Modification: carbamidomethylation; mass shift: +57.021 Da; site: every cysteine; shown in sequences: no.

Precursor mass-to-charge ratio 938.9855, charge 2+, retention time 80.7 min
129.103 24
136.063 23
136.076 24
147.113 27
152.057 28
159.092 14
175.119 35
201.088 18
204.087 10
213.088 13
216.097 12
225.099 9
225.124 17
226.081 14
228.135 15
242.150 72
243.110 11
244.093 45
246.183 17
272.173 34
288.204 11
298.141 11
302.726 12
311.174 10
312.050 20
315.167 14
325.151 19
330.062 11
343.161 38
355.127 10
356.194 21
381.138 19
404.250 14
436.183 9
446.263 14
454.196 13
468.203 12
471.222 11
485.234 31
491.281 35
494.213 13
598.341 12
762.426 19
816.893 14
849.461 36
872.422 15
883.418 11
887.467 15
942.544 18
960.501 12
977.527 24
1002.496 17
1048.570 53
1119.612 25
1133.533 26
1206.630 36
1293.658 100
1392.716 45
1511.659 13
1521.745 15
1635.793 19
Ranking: {"LQNEVSSAAQSTGISSAVK": "99%"}
Modified residues: none | Molecular formula: C77H133N23O31 | Monoisotopic mass: 1875.9538 Da | Error: +1.4 ppm | Backbone bonds with an ion: 14 of 18 | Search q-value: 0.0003 | From protein: U4/U6 small nuclear ribonucleoprotein Prp3 (prp-3, Q21486) | Location: 284-302 | Residues whose order the peaks leave open: L1-Q2, T12-I14, S16-A17
Fragment matches:
- 129.10: y1-H2O
- 147.11: y1
- 216.10: internal QS
- 225.12: b2-NH3
- 226.08: internal NE-H2O
- 242.15: b2
- 243.11: internal QN
- 244.09: internal NE
- 246.18: y2
- 325.15: internal NEV-H2O
- 343.16: internal NEV
- 356.19: b3
- 404.25: y4
- 468.20: b4-NH3
- 471.22: internal QNEV
- 485.23: b4
- 491.28: y5
- 762.43: y8
- 849.46: y9
- 883.42: b9-NH3
- 960.50: y10-NH3
- 977.53: y10
- 1048.57: y11
- 1119.61: y12
- 1206.63: y13
- 1293.66: y14
- 1392.72: y15
- 1521.75: y16
- 1635.79: y17

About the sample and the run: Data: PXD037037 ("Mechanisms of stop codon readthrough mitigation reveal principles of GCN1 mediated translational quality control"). The study covers Caenorhabditis elegans and Homo sapiens. Cleaved with trypsin. Instrument and fragmentation method: Q Exactive HF, HCD.